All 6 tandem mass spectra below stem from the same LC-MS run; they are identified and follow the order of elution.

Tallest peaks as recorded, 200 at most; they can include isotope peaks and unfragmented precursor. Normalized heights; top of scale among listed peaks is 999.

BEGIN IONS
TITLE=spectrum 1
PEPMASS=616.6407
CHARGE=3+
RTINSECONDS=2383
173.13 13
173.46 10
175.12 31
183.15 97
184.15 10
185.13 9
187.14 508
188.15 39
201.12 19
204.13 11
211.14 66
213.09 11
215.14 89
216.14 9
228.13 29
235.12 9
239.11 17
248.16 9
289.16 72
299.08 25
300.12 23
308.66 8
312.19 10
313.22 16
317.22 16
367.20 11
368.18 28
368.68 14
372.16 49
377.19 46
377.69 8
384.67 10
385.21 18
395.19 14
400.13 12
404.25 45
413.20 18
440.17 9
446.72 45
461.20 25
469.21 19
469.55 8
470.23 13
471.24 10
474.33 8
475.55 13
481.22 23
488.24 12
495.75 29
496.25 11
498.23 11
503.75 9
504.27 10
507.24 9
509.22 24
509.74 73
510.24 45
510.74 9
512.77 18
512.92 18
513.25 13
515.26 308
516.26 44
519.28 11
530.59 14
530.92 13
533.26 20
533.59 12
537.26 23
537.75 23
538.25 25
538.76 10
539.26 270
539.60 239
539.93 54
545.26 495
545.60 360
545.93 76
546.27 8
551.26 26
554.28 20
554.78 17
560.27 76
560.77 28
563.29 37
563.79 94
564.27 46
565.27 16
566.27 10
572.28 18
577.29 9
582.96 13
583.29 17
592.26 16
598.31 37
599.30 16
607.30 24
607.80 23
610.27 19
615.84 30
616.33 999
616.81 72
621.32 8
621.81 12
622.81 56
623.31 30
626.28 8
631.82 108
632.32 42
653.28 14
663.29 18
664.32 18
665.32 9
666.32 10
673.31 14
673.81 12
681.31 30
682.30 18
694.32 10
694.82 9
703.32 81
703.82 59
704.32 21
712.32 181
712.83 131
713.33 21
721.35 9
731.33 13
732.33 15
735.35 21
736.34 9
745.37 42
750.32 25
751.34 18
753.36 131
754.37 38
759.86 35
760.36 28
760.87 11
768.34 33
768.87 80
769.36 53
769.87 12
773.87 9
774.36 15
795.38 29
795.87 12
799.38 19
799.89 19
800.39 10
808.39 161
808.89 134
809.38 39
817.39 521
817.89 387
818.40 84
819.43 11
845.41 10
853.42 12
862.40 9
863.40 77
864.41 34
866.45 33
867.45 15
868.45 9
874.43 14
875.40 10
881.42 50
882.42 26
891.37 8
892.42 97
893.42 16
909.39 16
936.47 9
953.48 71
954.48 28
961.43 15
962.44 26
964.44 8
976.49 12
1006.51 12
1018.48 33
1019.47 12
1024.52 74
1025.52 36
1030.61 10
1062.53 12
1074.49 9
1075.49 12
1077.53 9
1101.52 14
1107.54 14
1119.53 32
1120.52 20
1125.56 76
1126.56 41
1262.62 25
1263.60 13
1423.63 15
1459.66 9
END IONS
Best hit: TLPLC[+58.0055]HTASIHTPENR
Posterior probability: 90%
Alternative assignments: nothing close
Measured neutral mass: 1846.900 Da
Explained peaks: y1 at 175.12, y2 at 289.16, y4 at 515.26, y5^2+ at 308.66, y6 at 753.36, y6^2+ at 377.19, y7 at 866.45, y8 at 953.48, y9 at 1024.52, y9^2+ at 512.77, y10 at 1125.56, y10^2+ at 563.29, y11 at 1262.62, y11^2+ at 631.82, y12 at 1423.63, y12^2+ at 712.32, y13^2+ at 768.87, y13^3+ at 512.92, y14^2+ at 817.39, y14^3+ at 545.26, y15^3+ at 582.96, b2 at 215.14, b3 at 312.19, y4-NH3 at 498.23, y6-NH3 at 736.34, y6-H2O^2+ at 368.18, y9-H2O at 1006.51, y9-H2O^2+ at 503.75, y10-H2O^2+ at 554.28, y11-H2O^2+ at 622.81, y12-H2O^2+ at 703.32, y13-H2O^2+ at 759.86, y14-H2O^2+ at 808.39, a2 at 187.14, int(SI-CO) at 173.13, int(LP-CO) at 183.15, int(SI) at 201.12, int(LP) at 211.14, int(HT) at 239.11, int(C[+58.0055]H) at 299.08, int(PLC[+58.0055]) at 372.16, int(C[+58.0055]HT) at 400.13, int(PLC[+58.0055]H) at 509.22, int(PLC[+58.0055]HT) at 610.27, int(PLC[+58.0055]HTA) at 681.31, int(LP-CO) isotope at 184.15, a2 isotope at 188.15, b2 isotope at 216.14, y6-H2O^2+ isotope at 368.68, y6^2+ isotope at 377.69, y13^3+ isotope at 513.25, y4 isotope at 516.26, y14^3+ isotope at 545.60, y14^3+ 2nd isotope at 545.93, y14^3+ 3rd isotope at 546.27, y10-H2O^2+ isotope at 554.78, y15^3+ isotope at 583.29, y11-H2O^2+ isotope at 623.31, y11^2+ isotope at 632.32, int(PLC[+58.0055]HTA) isotope at 682.30, y12-H2O^2+ isotope at 703.82, y12-H2O^2+ 2nd isotope at 704.32, y12^2+ isotope at 712.83, y12^2+ 2nd isotope at 713.33, y6 isotope at 754.37, y13-H2O^2+ isotope at 760.36, y13-H2O^2+ 2nd isotope at 760.87, y13^2+ isotope at 769.36, y13^2+ 2nd isotope at 769.87, y14-H2O^2+ isotope at 808.89, y14-H2O^2+ 2nd isotope at 809.38, y14^2+ isotope at 817.89, y14^2+ 2nd isotope at 818.40, y7 isotope at 867.45, y7 2nd isotope at 868.45, y8 isotope at 954.48, y9 isotope at 1025.52, y10 isotope at 1126.56, y11 isotope at 1263.60

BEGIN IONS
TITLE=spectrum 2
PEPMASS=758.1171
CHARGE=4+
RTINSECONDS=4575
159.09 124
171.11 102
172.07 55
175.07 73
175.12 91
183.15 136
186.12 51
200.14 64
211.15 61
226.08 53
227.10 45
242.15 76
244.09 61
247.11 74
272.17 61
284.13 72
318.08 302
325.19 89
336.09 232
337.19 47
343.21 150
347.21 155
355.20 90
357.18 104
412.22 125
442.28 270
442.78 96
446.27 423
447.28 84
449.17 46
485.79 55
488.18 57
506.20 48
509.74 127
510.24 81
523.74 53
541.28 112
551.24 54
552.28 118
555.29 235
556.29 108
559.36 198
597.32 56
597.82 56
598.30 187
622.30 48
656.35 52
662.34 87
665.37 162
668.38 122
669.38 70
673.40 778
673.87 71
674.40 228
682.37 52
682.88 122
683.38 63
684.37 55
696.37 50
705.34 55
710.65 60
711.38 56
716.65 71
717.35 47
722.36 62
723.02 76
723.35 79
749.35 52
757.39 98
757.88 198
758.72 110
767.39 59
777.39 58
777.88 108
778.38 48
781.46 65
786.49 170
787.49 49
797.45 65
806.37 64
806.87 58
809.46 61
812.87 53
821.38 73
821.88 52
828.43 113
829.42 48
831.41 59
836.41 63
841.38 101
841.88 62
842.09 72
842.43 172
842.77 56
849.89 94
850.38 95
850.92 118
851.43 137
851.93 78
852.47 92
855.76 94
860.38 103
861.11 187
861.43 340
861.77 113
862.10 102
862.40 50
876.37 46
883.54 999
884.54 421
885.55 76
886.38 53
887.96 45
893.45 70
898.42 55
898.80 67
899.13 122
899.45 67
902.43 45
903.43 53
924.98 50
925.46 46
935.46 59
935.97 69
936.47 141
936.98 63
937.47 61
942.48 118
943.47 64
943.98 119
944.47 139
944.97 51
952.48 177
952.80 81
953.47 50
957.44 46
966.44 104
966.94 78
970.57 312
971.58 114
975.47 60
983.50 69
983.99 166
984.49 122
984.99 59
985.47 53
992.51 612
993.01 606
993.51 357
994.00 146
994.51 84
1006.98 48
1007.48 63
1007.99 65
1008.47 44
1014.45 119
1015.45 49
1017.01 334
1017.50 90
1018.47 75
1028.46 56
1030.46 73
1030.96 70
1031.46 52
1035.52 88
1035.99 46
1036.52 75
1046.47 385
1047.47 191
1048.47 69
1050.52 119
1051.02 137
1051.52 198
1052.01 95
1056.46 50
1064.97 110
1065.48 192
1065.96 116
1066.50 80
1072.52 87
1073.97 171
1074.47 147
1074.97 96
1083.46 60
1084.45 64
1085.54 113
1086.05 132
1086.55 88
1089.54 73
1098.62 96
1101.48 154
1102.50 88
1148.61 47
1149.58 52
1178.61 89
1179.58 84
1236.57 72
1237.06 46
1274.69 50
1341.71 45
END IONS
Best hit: SSC[+58.0055]LGPEKWPGAC[+58.0055]KENQQSPINIVTAR
Posterior probability: 90%
Alternative assignments: nothing close
Measured neutral mass: 3028.439 Da
Explained peaks: y1 at 175.12, y3 at 347.21, y4 at 446.27, y5 at 559.36, y6 at 673.40, y7 at 786.49, y8 at 883.54, y8^2+ at 442.28, y9 at 970.57, y9^2+ at 485.79, y10 at 1098.62, y17^2+ at 943.98, y18^2+ at 992.51, y19^2+ at 1085.54, y20^2+ at 1149.58, y22^3+ at 842.09, y23^3+ at 861.11, y24^3+ at 898.80, b2 at 175.07, b3 at 336.09, b4 at 449.17, b5 at 506.20, b8 at 860.38, b9 at 1046.47, b9^2+ at 523.74, b18^2+ at 1030.46, b19^2+ at 1073.97, y17-NH3^2+ at 935.46, y18-H2O^2+ at 983.50, y18-NH3^2+ at 983.99, b3-H2O at 318.08, b5-H2O at 488.18, b9-H2O at 1028.46, b19-H2O^2+ at 1064.97, a9 at 1018.47, int(LG) at 171.11, int(PI-CO) at 183.15, int(PI) at 211.15, int(EN-H2O) at 226.08, int(PE) at 227.10, int(EN) at 244.09, int(GPE) at 284.13, int(PIN) at 325.19, int(PEK-H2O) at 337.19, int(PEK) at 355.20, int(GPEK) at 412.22, int(PEKW) at 541.28, immonium W at 159.09, y8^2+ isotope at 442.78, y4 isotope at 447.28, y6 isotope at 674.40, y7 isotope at 787.49, y22^3+ isotope at 842.43, y22^3+ 2nd isotope at 842.77, y23^3+ isotope at 861.43, y23^3+ 2nd isotope at 861.77, y23^3+ 3rd isotope at 862.10, y8 isotope at 884.54, y8 2nd isotope at 885.55, y24^3+ isotope at 899.13, y17-NH3^2+ isotope at 935.97, y17-NH3^2+ 2nd isotope at 936.47, y17-NH3^2+ 3rd isotope at 936.98, y17^2+ isotope at 944.47, y17^2+ 2nd isotope at 944.97, y9 isotope at 971.58, y18-NH3^2+ isotope at 984.49, y18-NH3^2+ 2nd isotope at 984.99, y18^2+ isotope at 993.01, y18^2+ 2nd isotope at 993.51, y18^2+ 3rd isotope at 994.00, b18^2+ isotope at 1030.96, b18^2+ 2nd isotope at 1031.46, b9 isotope at 1047.47, b9 2nd isotope at 1048.47, b19-H2O^2+ isotope at 1065.48, b19^2+ isotope at 1074.47, b19^2+ 2nd isotope at 1074.97, y19^2+ isotope at 1086.05, y19^2+ 2nd isotope at 1086.55

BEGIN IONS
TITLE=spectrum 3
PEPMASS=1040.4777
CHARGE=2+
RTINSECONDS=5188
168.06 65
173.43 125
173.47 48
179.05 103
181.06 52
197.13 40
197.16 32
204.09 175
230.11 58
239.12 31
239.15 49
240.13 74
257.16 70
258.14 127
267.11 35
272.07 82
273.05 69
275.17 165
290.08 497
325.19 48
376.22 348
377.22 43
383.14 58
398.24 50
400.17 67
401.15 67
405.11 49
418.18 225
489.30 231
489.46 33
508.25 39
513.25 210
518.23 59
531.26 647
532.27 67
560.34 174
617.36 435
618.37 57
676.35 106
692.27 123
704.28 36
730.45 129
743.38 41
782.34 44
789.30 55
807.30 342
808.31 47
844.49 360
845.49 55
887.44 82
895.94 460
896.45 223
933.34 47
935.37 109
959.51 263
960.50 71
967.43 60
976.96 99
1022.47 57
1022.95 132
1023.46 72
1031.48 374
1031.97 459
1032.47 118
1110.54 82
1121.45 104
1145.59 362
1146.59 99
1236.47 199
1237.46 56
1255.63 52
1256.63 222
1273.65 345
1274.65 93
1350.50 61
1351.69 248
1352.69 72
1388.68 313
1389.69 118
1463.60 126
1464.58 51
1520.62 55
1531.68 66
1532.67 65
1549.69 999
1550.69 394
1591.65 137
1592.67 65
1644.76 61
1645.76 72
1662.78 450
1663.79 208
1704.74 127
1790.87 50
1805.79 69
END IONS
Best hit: C[+58.0055]QKIC[+58.0055]DQWDNLGALTQK
Posterior probability: 90%
Alternative assignments: nothing close
Protein: Alpha-actinin-1 (Actn1, Q7TPR4) | Measured neutral mass: 2078.941 Da
Explained peaks: y2 at 275.17, y3 at 376.22, y4 at 489.30, y5 at 560.34, y6 at 617.36, y7 at 730.45, y8 at 844.49, y9 at 959.51, y10 at 1145.59, y11 at 1273.65, y12 at 1388.68, y13 at 1549.69, y14 at 1662.78, y15 at 1790.87, y15^2+ at 895.94, b2 at 290.08, b3 at 418.18, b4 at 531.26, b5 at 692.27, b6 at 807.30, b7 at 935.37, b8 at 1121.45, b9 at 1236.47, b11 at 1463.60, b12 at 1520.62, b13 at 1591.65, b14 at 1704.74, b15 at 1805.79, b16^2+ at 967.43, y2-H2O at 257.16, y2-NH3 at 258.14, y11-H2O at 1255.63, y11-NH3 at 1256.63, y13-H2O at 1531.68, y14-H2O at 1644.76, y14-NH3 at 1645.76, b2-H2O at 272.07, b2-NH3 at 273.05, b3-H2O at 400.17, b3-NH3 at 401.15, b4-H2O at 513.25, b6-H2O at 789.30, prec-H2O^2+ at 1031.48, int(TQ) at 230.11, int(C[+58.0055]DQ) at 405.11, int(KIC[+58.0055]D) at 518.23, y3 isotope at 377.22, b4 isotope at 532.27, y6 isotope at 618.37, b6 isotope at 808.31, y8 isotope at 845.49, y15^2+ isotope at 896.45, prec-H2O^2+ isotope at 1031.97, prec-H2O^2+ 2nd isotope at 1032.47, y10 isotope at 1146.59, b9 isotope at 1237.46, y11 isotope at 1274.65, y12 isotope at 1389.69, b11 isotope at 1464.58, y13-H2O isotope at 1532.67, y13 isotope at 1550.69, b13 isotope at 1592.67, y14 isotope at 1663.79

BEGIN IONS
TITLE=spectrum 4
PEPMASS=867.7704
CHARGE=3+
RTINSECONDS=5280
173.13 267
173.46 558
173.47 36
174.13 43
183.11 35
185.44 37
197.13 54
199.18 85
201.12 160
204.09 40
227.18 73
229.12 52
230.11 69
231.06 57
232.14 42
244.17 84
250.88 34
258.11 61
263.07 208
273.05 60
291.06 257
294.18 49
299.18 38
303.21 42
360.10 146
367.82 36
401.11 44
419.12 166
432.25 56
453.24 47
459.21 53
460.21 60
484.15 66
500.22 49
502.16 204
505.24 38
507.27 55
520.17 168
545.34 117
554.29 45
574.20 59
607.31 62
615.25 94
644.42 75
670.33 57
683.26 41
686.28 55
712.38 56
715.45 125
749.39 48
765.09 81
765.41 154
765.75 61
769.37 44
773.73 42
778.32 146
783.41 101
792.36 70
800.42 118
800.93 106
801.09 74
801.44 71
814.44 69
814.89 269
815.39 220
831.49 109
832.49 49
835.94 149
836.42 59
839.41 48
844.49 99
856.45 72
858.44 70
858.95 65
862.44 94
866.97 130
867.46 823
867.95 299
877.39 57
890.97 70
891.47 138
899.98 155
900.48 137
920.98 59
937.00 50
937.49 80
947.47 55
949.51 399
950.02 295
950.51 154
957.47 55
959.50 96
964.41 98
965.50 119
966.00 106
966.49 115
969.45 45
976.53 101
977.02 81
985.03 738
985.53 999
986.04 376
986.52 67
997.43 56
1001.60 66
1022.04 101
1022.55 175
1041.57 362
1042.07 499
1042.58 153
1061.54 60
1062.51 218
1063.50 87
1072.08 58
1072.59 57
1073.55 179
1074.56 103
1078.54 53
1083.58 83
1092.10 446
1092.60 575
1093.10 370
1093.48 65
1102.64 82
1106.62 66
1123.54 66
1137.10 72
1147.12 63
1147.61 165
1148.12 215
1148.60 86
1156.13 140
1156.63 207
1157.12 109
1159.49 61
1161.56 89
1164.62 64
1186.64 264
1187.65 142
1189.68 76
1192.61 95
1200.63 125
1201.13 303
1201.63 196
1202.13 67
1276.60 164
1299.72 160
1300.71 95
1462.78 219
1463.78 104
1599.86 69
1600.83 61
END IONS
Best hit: C[+58.0055]EQTLAVQAHYILNDEAVLERK
Posterior probability: 90%
Alternative assignments: nothing close
Protein: Alpha-2-macroglobulin-P (A2m, Q6GQT1) | Measured neutral mass: 2600.289 Da
Explained peaks: y2 at 303.21, y3 at 432.25, y4 at 545.34, y5 at 644.42, y6 at 715.45, y7 at 844.49, y8 at 959.50, y9 at 1073.55, y10 at 1186.64, y11 at 1299.72, y12 at 1462.78, y13 at 1599.86, y13^2+ at 800.42, y14^2+ at 835.94, y15^2+ at 899.98, y16^2+ at 949.51, y17^2+ at 985.03, y18^2+ at 1041.57, y19^2+ at 1092.10, y20^2+ at 1156.13, b2 at 291.06, b3 at 419.12, b4 at 520.17, y15-H2O^2+ at 890.97, y15-NH3^2+ at 891.47, y17-NH3^2+ at 976.53, y19-NH3^2+ at 1083.58, y20-H2O^2+ at 1147.12, y20-NH3^2+ at 1147.61, b2-H2O at 273.05, b3-H2O at 401.11, b4-H2O at 502.16, b5-H2O at 615.25, b6-H2O at 686.28, a2 at 263.07, int(IL-CO) at 199.18, int(IL) at 227.18, int(QT) at 230.11, int(EQ) at 258.11, int(AVQ) at 299.18, int(QAHY) at 500.22, y13^2+ isotope at 800.93, y13^2+ 2nd isotope at 801.44, y15^2+ isotope at 900.48, y16^2+ isotope at 950.02, y16^2+ 2nd isotope at 950.51, y17-NH3^2+ isotope at 977.02, y17^2+ isotope at 985.53, y17^2+ 2nd isotope at 986.04, y17^2+ 3rd isotope at 986.52, y18^2+ isotope at 1042.07, y18^2+ 2nd isotope at 1042.58, y9 isotope at 1074.56, y19^2+ isotope at 1092.60, y19^2+ 2nd isotope at 1093.10, y20-NH3^2+ isotope at 1148.12, y20-NH3^2+ 2nd isotope at 1148.60, y20^2+ isotope at 1156.63, y20^2+ 2nd isotope at 1157.12, y10 isotope at 1187.65, y11 isotope at 1300.71, y12 isotope at 1463.78

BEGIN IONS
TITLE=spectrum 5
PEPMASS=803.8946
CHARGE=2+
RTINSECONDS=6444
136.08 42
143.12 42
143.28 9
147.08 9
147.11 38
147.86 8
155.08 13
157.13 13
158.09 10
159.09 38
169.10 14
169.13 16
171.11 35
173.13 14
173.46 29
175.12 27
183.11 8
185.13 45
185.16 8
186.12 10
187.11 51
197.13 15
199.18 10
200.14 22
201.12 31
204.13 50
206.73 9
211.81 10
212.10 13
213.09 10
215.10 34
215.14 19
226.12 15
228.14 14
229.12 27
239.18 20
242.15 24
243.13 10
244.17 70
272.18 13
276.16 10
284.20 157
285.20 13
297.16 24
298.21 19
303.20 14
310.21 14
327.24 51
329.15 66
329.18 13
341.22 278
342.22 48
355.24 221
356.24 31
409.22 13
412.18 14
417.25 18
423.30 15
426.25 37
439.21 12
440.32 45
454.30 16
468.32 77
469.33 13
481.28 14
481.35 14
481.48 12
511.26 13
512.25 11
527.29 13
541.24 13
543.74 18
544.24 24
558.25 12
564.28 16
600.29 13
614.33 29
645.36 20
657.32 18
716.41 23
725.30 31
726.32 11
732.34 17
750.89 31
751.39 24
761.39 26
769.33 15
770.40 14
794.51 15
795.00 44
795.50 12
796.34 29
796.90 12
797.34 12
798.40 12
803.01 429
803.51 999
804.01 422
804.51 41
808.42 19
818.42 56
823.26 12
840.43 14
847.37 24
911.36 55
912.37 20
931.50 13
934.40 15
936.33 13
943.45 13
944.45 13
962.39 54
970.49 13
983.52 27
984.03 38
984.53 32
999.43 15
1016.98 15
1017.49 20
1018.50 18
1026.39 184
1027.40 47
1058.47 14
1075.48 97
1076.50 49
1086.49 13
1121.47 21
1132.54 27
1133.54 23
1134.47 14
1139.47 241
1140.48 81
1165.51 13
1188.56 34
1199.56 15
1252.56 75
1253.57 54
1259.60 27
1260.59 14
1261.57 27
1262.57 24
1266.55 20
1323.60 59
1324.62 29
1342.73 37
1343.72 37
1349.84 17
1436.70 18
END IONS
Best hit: GIIAILDDAC[+58.0055]M[+15.9949]NVGK
Posterior probability: 90%
Alternative assignments: nothing close
Protein: Unconventional myosin-Id (Myo1d, Q5SYD0) | Measured neutral mass: 1605.775 Da
Explained peaks: y1 at 147.11, y2 at 204.13, y3 at 303.20, y4 at 417.25, y5 at 564.28, y6 at 725.30, y7 at 796.34, y8 at 911.36, y9 at 1026.39, y10 at 1139.47, y11 at 1252.56, y12 at 1323.60, y13 at 1436.70, b2 at 171.11, b3 at 284.20, b4 at 355.24, b5 at 468.32, y2-H2O at 186.12, y2-NH3 at 187.11, y7-CH4SO at 732.34, y8-CH4SO at 847.37, y9-CH4SO at 962.39, y10-CH4SO at 1075.48, y10-H2O at 1121.47, y11-CH4SO at 1188.56, y12-CH4SO at 1259.60, a2 at 143.12, a4 at 327.24, a5 at 440.32, int(IIA) at 298.21, b3 isotope at 285.20, b4 isotope at 356.24, b5 isotope at 469.33, y6 isotope at 726.32, y7 isotope at 797.34, y8 isotope at 912.37, y9 isotope at 1027.40, y10-CH4SO isotope at 1076.50, y10 isotope at 1140.48, y11 isotope at 1253.57, y12-CH4SO isotope at 1260.59, y12 isotope at 1324.62

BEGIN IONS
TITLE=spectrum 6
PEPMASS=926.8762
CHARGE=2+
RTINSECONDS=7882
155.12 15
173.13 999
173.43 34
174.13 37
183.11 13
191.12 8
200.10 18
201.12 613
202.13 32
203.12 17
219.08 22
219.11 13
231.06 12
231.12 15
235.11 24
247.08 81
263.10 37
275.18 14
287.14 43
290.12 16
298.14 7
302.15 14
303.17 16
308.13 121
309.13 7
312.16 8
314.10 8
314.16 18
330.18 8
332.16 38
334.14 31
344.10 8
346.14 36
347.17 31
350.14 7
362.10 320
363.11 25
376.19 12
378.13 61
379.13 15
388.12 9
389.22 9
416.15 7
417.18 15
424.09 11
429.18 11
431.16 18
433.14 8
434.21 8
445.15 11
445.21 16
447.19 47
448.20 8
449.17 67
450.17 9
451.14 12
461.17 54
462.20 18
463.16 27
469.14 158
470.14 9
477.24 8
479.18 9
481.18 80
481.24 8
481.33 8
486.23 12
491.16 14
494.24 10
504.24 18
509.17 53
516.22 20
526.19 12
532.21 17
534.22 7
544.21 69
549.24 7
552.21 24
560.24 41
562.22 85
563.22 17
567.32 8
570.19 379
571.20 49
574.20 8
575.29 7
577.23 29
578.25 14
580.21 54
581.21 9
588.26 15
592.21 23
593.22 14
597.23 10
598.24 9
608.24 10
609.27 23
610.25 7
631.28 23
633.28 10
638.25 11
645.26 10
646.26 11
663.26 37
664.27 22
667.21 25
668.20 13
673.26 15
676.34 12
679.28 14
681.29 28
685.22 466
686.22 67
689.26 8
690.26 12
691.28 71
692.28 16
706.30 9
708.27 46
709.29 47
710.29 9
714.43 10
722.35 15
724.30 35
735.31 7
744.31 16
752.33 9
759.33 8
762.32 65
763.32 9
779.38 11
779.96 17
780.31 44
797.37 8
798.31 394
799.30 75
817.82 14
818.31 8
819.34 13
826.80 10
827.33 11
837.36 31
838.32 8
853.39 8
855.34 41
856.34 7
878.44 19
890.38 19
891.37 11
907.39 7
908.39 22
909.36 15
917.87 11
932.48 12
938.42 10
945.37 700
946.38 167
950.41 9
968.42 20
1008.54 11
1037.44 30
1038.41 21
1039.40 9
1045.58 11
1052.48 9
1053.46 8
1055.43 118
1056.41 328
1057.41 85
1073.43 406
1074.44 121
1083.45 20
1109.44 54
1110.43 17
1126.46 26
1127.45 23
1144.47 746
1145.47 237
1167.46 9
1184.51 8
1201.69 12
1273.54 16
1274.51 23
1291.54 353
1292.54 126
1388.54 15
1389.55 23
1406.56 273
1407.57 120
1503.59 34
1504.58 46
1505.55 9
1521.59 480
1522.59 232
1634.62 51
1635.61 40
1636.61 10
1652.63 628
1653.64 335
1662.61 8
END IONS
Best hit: TVMDDFAQFLDTC[+58.0055]C[+58.0055]K
Posterior probability: 90%
Alternative assignments: nothing close
Protein: Albumin (Alb, P07724) | Measured neutral mass: 1851.738 Da
Explained peaks: y2 at 308.13, y3 at 469.14, y4 at 570.19, y5 at 685.22, y6 at 798.31, y7 at 945.37, y8 at 1073.43, y9 at 1144.47, y10 at 1291.54, y11 at 1406.56, y12 at 1521.59, y13 at 1652.63, b2 at 201.12, b3 at 332.16, b4 at 447.19, b5 at 562.22, b6 at 709.29, b8 at 908.39, y2-H2O at 290.12, y3-H2O at 451.14, y5-H2O at 667.21, y8-NH3 at 1056.41, y9-H2O at 1126.46, y10-H2O at 1273.54, y10-NH3 at 1274.51, y11-H2O at 1388.54, y11-NH3 at 1389.55, y12-H2O at 1503.59, y12-NH3 at 1504.58, y13-H2O at 1634.62, y13-H2O^2+ at 817.82, y13-NH3^2+ at 818.31, b2-H2O at 183.11, b3-H2O at 314.16, b4-H2O at 429.18, b5-H2O at 544.21, b6-H2O at 691.28, b7-H2O at 762.32, b8-H2O at 890.38, b9-H2O at 1037.44, a2 at 173.13, a5 at 534.22, a6 at 681.29, prec-H2O^2+ at 917.87, int(FA-CO) at 191.12, int(AQ) at 200.10, int(VM-CO) at 203.12, int(MD-CO) at 219.08, int(FA) at 219.11, int(DD) at 231.06, int(VM) at 231.12, int(DF-CO) at 235.11, int(MD) at 247.08, int(DF) at 263.10, int(DFA) at 334.14, int(VMD) at 346.14, int(FAQ) at 347.17, int(MDD) at 362.10, int(FLD) at 376.19, int(DDF) at 378.13, int(QFL) at 389.22, int(TC[+58.0055]C[+58.0055]) at 424.09, int(DDFA) at 449.17, int(VMDD) at 461.17, int(DFAQ) at 462.20, int(FLDT) at 477.24, int(FAQF) at 494.24, int(QFLD) at 504.24, int(MDDF) at 509.17, a2 isotope at 174.13, b2 isotope at 202.13, y2 isotope at 309.13, int(MDD) isotope at 363.11, int(DDF) isotope at 379.13, b4 isotope at 448.20, int(DDFA) isotope at 450.17, y3 isotope at 470.14, b5 isotope at 563.22, y4 isotope at 571.20, y5-H2O isotope at 668.20, y5 isotope at 686.22, b6-H2O isotope at 692.28, b6 isotope at 710.29, b7-H2O isotope at 763.32, y6 isotope at 799.30, b8-H2O isotope at 891.37, y7 isotope at 946.38, y8-NH3 isotope at 1057.41, y8 isotope at 1074.44, y9-H2O isotope at 1127.45, y9 isotope at 1145.47, y10 isotope at 1292.54, y11 isotope at 1407.57, y12 isotope at 1522.59, y13-H2O isotope at 1635.61, y13-H2O 2nd isotope at 1636.61, y13 isotope at 1653.64

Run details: Taxonomy: Mus musculus. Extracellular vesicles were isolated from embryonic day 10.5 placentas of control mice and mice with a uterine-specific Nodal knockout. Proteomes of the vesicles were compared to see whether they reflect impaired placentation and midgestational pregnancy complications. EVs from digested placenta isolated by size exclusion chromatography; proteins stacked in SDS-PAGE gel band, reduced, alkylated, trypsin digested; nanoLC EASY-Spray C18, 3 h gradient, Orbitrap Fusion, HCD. Experimental condition: material: placental extracellular vesicles; time: embryonic day 10.5; extract: size exclusion chromatography EVs, gel band. Protein cleavage by trypsin. Spectra from Orbitrap Fusion.